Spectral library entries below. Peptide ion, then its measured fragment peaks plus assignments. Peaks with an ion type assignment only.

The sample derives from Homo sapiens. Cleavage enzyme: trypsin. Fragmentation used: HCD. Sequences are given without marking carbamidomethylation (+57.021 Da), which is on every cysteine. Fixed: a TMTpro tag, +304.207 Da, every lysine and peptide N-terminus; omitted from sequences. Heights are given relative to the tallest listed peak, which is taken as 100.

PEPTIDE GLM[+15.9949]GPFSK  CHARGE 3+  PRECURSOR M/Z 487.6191
120.081 21 imm. F
155.081 19 internal-GP
217.133 25 internal-PF-CO
235.107 2 internal-FS
245.128 6 internal-PF
302.149 2 internal-GPF
305.214 14 intact tag
332.159 2 internal-PFS
334.241 2 a1+
362.235 38 b1+
382.735 2 y4-H2O++
391.740 5 y4++
447.324 24 a2+
451.319 48 y1+
466.286 2 parent-CH4SO+++
475.319 100 b2+
520.341 5 y2-H2O+
538.351 80 y2+
558.356 14 b3-CH4SO+
615.377 26 b4-CH4SO+
622.354 32 b3+
651.379 4 a4+
667.409 6 y3-H2O+
679.375 69 b4+
685.419 34 y3+
782.472 6 y4+
839.492 9 y5+
Reliability: 99%

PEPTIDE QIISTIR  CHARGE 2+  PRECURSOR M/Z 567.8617
158.092 20 y1-NH3+
175.119 100 y1+
271.176 20 y2-NH3+
288.203 17 y2+
305.214 7 intact tag
372.224 7 y3-NH3+
389.250 5 y3+
405.278 9 a1+
433.272 66 b1+
459.255 5 y4-NH3+
476.282 16 y4+
518.361 11 a2+
546.356 66 b2+
558.856 18 parent-H2O++
559.349 5 parent-NH3++
589.366 16 y5+
659.440 29 b3+
702.449 26 y6+
728.460 15 b4-H2O+
746.471 24 b4+
829.508 19 b5-H2O+
847.519 16 b5+
942.593 6 b6-H2O+
Reliability: 99%

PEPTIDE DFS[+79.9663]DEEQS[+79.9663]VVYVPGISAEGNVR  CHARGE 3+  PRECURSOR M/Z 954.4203
120.081 21 imm. F
136.075 16 imm. Y
155.081 12 internal-PG
175.119 9 y1+
305.214 8 intact tag
420.240 8 b1+
445.252 8 y4+
500.263 11 y10++
567.308 5 b2+
732.361 20 y7+
751.357 13 b4-H3PO4+
880.398 18 b5-H3PO4+
902.469 6 y9+
978.377 12 b5+
982.498 5 y10-NH3+
999.519 100 y10+
1009.442 17 b6-H3PO4+
1098.587 8 y11+
1107.417 19 b6+
1137.502 5 b7-H3PO4+
1261.650 19 y12+
1304.495 12 b8-H3PO4+
1360.710 6 y13+
Reliability: 99%

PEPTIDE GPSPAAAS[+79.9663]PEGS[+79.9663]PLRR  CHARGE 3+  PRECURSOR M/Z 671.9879
175.119 76 y1+
271.182 37 y4++
305.214 20 intact tag
305.693 10 y5-H3PO4++
334.203 40 y6-H3PO4++
362.235 34 b1+
447.251 64 y8-H3PO4++
496.239 14 y8++
518.325 16 a3+
524.329 12 y4-NH3+
528.309 49 b3-H2O+
541.356 22 y4+
546.320 100 b3+
566.268 9 y10-H3PO4++
639.327 79 parent-H3PO4+++
667.398 15 y6-H3PO4+
686.414 20 a5+
714.409 56 b5+
785.447 44 b6+
856.484 9 b7+
893.491 16 y8-H3PO4+
925.505 35 b8-H3PO4+
Reliability: 99%

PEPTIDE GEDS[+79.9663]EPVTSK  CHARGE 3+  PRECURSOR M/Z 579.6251
169.133 39 internal-PV-CO
197.128 10 internal-PV
201.123 3 internal-VT
280.166 4 internal-PVT-H2O
298.176 6 internal-PVT
305.214 10 intact tag
362.235 7 b1+
409.258 4 y5-H2O++
418.264 5 y5++
451.319 34 y1+
463.282 3 a2+
491.277 10 b2+
520.341 2 y2-H2O+
538.351 37 y2+
606.304 14 b3+
621.388 3 y3-H2O+
639.399 67 y3+
675.326 19 b4-H3PO4+
738.467 9 y4+
804.368 100 b5-H3PO4+
835.521 3 y5+
902.345 6 b5+
1000.486 3 b7-H3PO4+
Reliability: 99%

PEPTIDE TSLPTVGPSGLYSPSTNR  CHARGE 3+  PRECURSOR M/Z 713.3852
136.076 19 imm. Y
155.081 8 internal-GP
157.097 9 internal-VG
167.081 13 internal-PS-H2O
175.119 20 y1+
181.097 14 internal-PT-H2O
185.092 9 internal-PS
199.108 13 internal-PT
224.103 14 internal-GPS-H2O
242.113 16 internal-GPS
305.214 10 intact tag
355.197 9 internal-PTVG
406.262 15 b1+
475.282 11 b2-H2O+
493.293 30 b2+
557.267 11 y5-NH3+
574.293 29 y5+
578.382 17 a3+
588.366 15 b3-H2O+
606.377 100 b3+
661.325 48 y6+
786.467 28 b5-H2O+
804.477 36 b5+
824.387 65 y7+
885.535 9 b6-H2O+
903.545 19 b6+
937.472 11 y8+
960.567 25 b7+
994.492 30 y9+
1081.524 23 y10+
1178.578 38 y11+
1235.599 30 y12+
Reliability: 99%